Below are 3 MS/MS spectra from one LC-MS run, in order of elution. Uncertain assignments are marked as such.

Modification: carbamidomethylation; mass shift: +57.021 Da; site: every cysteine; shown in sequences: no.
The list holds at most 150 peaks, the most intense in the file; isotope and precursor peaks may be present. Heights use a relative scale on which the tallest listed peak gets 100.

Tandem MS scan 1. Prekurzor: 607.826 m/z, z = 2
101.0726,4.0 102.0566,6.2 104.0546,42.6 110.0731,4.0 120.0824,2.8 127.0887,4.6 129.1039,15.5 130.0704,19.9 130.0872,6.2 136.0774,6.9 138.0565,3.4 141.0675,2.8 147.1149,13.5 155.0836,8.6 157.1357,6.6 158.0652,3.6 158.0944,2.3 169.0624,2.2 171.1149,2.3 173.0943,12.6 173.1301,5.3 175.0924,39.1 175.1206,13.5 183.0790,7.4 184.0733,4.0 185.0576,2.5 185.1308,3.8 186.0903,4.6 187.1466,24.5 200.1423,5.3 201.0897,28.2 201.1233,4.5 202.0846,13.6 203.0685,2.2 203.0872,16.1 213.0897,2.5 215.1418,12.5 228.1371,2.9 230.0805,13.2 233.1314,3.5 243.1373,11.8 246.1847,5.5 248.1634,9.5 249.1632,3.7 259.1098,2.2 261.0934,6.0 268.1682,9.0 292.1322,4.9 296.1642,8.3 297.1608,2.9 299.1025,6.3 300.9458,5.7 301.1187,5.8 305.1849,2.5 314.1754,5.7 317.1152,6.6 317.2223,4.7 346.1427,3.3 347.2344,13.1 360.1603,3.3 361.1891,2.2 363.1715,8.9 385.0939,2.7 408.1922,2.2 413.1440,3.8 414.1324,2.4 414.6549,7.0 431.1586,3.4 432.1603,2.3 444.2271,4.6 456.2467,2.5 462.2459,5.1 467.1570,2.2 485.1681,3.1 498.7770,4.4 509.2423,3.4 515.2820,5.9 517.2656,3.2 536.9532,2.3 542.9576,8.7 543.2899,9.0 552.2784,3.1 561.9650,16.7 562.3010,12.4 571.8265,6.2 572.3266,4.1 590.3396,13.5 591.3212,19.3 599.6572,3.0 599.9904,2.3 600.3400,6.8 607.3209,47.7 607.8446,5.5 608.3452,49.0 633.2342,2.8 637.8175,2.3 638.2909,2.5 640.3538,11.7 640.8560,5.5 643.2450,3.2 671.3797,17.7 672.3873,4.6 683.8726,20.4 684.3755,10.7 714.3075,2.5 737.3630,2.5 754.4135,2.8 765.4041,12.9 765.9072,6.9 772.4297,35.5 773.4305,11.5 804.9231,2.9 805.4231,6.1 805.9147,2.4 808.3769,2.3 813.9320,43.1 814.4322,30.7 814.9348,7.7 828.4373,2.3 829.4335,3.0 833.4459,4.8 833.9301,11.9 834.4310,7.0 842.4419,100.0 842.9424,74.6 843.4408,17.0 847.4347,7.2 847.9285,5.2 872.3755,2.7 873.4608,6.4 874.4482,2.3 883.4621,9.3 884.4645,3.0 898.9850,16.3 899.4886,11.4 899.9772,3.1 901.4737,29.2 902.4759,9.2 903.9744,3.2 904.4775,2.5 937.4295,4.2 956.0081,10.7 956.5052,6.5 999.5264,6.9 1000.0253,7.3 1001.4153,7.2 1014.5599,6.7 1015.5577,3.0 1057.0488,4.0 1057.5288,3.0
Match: EAIETAD(-18.01)GVTVK, 85%; alternatively anything else, 15%
Chemical formula: C52H87N13O20
Intensity explained: 19%
Backbone bonds with an ion: 8 of 11
Peak annotations: y8 (772.4297), y9 (901.4737), b2 (201.0897), y7 (671.3797), y1-18 (129.1039), y1 (147.1149), y3 (347.2344), a2 (173.0943), y8 iso1 (773.4305), y9-18 (883.4621), y9 iso1 (902.4759), b3-18 (296.1642), b2-18 (183.0790), y6 (600.3400), y10 (1014.5599), a1 (102.0566), y1-17 (130.0872), b3 (314.1754), y2 (246.1847), y7 iso1 (672.3873), y10-18^2 (498.7770), y10 iso1 (1015.5577), y9-18 iso1 (884.4645), y8-18 (754.4135)

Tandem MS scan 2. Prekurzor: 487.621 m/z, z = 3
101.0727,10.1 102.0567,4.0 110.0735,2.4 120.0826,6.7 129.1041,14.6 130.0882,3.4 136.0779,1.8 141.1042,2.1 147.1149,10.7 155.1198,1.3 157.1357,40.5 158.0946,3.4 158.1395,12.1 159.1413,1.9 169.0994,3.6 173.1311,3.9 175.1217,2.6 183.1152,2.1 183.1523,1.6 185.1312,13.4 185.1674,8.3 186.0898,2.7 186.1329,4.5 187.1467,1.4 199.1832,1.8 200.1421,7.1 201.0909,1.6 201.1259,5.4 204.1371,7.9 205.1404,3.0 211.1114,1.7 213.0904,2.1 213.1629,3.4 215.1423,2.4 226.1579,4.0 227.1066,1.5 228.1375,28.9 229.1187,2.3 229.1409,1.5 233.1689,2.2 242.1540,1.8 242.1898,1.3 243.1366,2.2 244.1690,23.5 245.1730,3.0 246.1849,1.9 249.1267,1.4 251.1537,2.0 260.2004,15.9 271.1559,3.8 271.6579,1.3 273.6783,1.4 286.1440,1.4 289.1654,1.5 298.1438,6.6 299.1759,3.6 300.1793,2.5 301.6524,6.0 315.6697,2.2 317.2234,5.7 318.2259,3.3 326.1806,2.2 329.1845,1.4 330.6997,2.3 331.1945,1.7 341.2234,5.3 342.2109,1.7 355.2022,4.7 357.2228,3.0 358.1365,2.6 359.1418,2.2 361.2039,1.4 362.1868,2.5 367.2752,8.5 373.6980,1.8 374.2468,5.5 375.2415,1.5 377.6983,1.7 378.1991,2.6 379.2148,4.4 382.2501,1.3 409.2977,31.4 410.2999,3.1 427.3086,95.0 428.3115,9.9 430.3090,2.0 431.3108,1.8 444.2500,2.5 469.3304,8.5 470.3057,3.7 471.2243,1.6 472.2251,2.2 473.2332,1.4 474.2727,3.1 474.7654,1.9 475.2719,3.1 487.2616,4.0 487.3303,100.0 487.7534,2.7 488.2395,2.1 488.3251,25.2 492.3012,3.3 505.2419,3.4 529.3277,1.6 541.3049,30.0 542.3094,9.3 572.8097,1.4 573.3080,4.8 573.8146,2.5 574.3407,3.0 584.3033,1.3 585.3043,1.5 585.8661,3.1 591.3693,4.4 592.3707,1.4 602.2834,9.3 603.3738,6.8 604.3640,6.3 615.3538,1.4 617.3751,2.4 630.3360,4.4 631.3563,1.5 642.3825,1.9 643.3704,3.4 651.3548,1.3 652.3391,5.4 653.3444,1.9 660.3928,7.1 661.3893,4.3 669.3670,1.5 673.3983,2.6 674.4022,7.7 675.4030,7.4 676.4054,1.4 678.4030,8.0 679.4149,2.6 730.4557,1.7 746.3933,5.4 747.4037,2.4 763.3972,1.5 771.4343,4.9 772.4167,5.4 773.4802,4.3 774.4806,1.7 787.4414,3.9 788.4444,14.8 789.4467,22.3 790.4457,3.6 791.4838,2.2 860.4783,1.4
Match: QLHLVSIQPAEPK picked at isotope +1, 99%
Chemical formula: C66H110N18O19
Intensity explained: 21%
Backbone bonds with an ion: 10 of 12
Peak annotations: y5 (541.3049), y2 (244.1690), y1-18 (129.1041), y1 (147.1149), a1 (101.0727), y5 iso1 (542.3094), b6 (678.4030), b6-18 (660.3928), internal-PAE (298.1438), y6-17 (652.3391), y3-18 (355.2022), b5 (591.3693), b3 (379.2148), b7-18 (773.4802), y2-18 (226.1579), E immonium (102.0567), y5^2 (271.1559), y1-17 (130.0882), b4 (492.3012), y2 iso1 (245.1730), b5-17 (574.3407), b3-17 (362.1868), y4 (444.2500), H immonium (110.0735), b6-18^2 (330.6997), y6-18^2 (326.1806), b7 (791.4838), y6-17 iso1 (653.3444), b2 (242.1540), b7-18 iso1 (774.4806), b6-17^2 (331.1945), y6 (669.3670), b5 iso1 (592.3707), b3-18 (361.2039), internal-SIQ (329.1845), y6-18 (651.3548), y5^2 iso1 (271.6579)

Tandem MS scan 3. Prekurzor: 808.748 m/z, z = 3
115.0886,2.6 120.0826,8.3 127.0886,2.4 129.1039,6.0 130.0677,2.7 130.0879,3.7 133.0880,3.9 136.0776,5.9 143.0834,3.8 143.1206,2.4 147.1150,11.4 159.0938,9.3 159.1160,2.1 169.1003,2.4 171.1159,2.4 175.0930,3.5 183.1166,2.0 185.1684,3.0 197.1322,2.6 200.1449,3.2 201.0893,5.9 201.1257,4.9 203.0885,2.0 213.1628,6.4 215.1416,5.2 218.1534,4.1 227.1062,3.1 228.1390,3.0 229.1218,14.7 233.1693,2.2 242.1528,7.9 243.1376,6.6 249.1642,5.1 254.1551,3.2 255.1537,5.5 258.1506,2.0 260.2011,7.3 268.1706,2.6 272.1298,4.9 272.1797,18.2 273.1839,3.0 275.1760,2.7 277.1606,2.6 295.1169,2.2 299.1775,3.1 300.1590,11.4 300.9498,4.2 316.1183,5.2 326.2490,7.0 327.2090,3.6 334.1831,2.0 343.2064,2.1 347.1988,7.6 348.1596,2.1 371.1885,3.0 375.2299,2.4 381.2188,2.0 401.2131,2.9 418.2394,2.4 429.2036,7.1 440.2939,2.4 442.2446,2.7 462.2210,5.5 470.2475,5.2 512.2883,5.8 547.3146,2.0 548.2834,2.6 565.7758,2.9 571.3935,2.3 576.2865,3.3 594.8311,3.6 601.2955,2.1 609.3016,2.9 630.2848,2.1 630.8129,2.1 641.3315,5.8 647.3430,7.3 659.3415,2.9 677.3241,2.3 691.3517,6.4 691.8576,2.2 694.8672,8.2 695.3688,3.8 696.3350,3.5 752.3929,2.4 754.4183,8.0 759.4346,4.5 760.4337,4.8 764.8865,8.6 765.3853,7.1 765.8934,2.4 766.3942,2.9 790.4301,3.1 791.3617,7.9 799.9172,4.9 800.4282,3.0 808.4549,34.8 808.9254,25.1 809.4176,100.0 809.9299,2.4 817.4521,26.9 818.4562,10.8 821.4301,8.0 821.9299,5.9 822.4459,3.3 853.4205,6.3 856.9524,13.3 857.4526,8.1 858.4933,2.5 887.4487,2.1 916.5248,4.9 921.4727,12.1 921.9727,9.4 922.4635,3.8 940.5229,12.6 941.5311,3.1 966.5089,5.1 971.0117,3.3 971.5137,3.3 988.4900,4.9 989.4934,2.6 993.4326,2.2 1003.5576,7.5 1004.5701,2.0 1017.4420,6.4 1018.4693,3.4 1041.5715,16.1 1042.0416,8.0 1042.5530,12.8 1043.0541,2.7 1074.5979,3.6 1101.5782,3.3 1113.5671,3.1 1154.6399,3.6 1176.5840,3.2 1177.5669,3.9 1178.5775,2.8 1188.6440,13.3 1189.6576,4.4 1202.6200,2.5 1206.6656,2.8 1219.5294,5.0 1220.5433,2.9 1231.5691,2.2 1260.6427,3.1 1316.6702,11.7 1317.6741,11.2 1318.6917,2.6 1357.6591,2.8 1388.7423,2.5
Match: AMPAVCFTDP(+15.99)ELASVGLTQAEAK picked at isotope +2, 60%; alternatively AM(+15.99)PAVCFTDPELASVGLTQAEAK picked at isotope +2, 25%
Peak annotations (first sequence): y8 (817.4521), y1 (147.1150), y8 iso1 (818.4562), F immonium (120.0826), y3 (347.1988), y10 (1003.5576), y6 (647.3430), y1-18 (129.1039), b5 (470.2475), y2-17 (201.1257), y9 (916.5248), y7 (760.4337), y2 (218.1534), y1-17 (130.0879), y11 (1074.5979), a2 (175.0930), y4-17 (401.2131), y4 (418.2394), b9 (993.4326), b6 (630.2848), b2 (203.0885)

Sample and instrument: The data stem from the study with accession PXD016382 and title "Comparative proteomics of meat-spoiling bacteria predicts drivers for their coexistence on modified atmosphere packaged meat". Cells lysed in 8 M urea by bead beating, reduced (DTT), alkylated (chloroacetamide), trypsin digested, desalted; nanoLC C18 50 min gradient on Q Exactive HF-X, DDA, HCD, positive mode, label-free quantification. Digestion was done with trypsin. MS/MS on Q Exactive HF-X, fragmentation by HCD.